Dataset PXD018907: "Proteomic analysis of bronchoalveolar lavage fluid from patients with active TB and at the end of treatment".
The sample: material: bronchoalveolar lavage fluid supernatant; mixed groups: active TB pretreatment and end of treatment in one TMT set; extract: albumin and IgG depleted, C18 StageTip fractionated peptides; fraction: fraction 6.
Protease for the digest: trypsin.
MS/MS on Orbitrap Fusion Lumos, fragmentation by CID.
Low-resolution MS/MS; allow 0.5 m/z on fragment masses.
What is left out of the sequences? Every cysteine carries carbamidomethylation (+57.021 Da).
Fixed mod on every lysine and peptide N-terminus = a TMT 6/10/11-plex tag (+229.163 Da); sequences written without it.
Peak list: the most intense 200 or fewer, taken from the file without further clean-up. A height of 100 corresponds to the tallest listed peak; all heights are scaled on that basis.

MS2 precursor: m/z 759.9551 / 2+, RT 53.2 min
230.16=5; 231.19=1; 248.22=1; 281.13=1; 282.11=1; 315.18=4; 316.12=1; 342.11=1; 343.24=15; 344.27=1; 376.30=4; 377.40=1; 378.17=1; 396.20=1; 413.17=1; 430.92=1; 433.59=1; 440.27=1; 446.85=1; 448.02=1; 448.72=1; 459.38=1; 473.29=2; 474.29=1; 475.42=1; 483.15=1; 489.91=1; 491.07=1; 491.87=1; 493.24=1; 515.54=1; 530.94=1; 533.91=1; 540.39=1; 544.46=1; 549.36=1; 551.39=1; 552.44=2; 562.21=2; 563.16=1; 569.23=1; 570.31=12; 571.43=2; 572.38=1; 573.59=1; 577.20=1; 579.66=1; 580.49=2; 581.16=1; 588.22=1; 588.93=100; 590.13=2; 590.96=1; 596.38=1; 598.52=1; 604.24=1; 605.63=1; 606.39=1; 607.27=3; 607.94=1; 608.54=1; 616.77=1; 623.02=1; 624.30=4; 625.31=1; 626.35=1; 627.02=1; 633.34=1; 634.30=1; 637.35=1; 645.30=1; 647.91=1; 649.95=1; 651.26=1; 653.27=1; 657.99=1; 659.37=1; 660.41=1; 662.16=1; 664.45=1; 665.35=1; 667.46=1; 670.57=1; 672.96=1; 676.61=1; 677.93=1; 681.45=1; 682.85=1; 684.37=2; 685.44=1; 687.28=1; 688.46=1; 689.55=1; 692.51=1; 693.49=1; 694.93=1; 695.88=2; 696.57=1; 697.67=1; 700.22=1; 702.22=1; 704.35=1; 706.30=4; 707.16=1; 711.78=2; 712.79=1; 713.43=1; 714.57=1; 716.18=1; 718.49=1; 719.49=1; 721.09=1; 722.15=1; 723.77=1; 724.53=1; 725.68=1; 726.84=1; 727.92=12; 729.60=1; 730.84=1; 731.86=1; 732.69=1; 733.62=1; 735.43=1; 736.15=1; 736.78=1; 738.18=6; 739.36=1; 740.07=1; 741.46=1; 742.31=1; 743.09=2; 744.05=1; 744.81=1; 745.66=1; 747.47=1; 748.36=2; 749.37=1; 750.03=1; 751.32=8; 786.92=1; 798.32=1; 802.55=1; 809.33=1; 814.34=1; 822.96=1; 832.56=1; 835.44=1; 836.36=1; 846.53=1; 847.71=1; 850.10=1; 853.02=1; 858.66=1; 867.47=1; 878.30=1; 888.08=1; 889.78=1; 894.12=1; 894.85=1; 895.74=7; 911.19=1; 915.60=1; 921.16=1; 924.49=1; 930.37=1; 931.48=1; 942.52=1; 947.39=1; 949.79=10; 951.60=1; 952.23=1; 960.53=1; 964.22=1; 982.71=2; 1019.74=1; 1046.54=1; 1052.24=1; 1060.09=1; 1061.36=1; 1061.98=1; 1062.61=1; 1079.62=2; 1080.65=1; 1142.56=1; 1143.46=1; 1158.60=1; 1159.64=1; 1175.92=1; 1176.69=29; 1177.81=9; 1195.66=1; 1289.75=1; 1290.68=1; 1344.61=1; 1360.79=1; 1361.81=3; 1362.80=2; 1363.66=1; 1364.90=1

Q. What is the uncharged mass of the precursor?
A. 1517.896 Da [(m/z − 1.00728) × 2].

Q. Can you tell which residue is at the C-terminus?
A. Lysine, symbol K.

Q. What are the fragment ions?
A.
mz,ion
376.30,y1 +K
473.29,y2 +P
570.31,y3 +P
1079.62,y8
1176.69,y9 +P
588.93,y9(2+)
343.24,b1 +L
624.30,b4 +PPS
607.27,b4-17
315.18,a1
377.40,y1 M+1
474.29,y2 M+1
571.43,y3 M+1
625.31,b4 M+1
1080.65,y8 M+1
1177.81,y9 M+1

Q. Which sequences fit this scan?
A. LPPSPNNPPK
Confidence in the match: 99%

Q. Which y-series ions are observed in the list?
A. y1, y2, y3, y8 and y9.

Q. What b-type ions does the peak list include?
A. b1 and b4.